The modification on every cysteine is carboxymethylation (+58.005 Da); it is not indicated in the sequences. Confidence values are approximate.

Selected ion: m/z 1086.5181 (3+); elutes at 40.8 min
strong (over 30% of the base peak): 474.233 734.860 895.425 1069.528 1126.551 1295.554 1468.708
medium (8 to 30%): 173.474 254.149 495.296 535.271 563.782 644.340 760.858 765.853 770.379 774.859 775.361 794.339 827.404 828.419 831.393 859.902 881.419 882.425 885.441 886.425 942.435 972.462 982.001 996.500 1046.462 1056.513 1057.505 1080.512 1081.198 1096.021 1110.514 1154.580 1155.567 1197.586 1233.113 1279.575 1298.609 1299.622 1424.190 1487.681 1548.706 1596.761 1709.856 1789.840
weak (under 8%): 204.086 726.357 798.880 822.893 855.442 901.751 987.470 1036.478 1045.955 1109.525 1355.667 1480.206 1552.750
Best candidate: unidentified

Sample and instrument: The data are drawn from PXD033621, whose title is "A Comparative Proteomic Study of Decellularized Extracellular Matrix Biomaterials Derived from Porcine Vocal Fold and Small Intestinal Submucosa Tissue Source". Sample species: Sus scrofa. Protein cleavage by trypsin. Spectra from Orbitrap Fusion.